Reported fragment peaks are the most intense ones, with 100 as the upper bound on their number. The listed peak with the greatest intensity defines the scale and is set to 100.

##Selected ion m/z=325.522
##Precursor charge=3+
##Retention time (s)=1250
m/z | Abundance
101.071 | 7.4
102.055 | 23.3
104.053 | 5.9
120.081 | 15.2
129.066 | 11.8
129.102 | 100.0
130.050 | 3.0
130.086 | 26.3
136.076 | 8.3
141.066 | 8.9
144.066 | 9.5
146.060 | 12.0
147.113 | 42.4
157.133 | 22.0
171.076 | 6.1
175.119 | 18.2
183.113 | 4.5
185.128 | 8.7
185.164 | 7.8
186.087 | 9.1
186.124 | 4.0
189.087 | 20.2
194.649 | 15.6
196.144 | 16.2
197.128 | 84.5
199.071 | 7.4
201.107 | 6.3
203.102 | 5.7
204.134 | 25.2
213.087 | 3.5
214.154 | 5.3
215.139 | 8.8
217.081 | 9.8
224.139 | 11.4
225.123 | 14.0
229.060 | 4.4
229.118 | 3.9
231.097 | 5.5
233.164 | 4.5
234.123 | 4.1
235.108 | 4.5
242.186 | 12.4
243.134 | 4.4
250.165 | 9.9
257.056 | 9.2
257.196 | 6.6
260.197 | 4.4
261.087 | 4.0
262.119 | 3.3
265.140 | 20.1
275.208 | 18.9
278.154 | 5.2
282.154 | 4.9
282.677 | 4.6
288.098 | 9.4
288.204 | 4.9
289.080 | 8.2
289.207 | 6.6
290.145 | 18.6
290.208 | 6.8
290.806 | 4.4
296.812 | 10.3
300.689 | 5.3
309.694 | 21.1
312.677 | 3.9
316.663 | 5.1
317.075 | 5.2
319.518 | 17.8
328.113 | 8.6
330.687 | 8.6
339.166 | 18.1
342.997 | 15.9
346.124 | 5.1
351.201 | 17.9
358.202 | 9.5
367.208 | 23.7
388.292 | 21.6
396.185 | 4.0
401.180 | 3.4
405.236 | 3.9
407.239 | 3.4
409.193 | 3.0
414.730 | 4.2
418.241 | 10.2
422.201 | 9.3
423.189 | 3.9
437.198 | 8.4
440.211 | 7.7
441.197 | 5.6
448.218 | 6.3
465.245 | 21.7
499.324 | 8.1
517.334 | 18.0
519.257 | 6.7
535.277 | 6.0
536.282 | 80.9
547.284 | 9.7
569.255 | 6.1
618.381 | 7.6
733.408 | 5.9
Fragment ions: 101.071 (a1), 102.055 (Imm-E), 129.102 (y1-H2O), 130.086 (y1-NH3), 147.113 (y1), 194.649 (y3²⁺), 214.154 (a2), 224.139 (b2-H2O), 225.123 (b2-NH3), 250.165 (y4-H2O²⁺), 257.196 (y2-H2O), 275.208 (y2), 300.689 (y5-H2O²⁺), 309.694 (y5²⁺), 319.518 (precursor-H2O³⁺), 328.113 (DTE-H2O internal), 339.166 (b3-H2O), 346.124 (DTE internal), 358.202 (y6-H2O²⁺), 367.208 (y6²⁺), 388.292 (y3), 414.730 (b7²⁺), 440.211 (b4-H2O), 441.197 (b4-NH3), 499.324 (y4-H2O), 517.334 (y4), 569.255 (b5-H2O), 618.381 (y5), 733.408 (y6)
Possible identities:
1) QLDTELKK (high, 99%)
Monoisotopic mass: 973.5444 Da | Matched intensity: 39% | Cleavages seen: 6 of 7 | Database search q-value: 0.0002

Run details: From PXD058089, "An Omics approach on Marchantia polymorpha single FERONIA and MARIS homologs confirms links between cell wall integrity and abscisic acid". The origin of the sample is Marchantia polymorpha. Sample conditions: run type: fraction series; material: thallus with rhizoids; pooled conditions: Tak-1, Tak-2, Mpfer-1, Mpmri-1; extract: strong cation exchange fractionation; fraction: SCX fraction 6. The digest was prepared with trypsin. Note that the data were acquired on Q Exactive Plus with HCD fragmentation.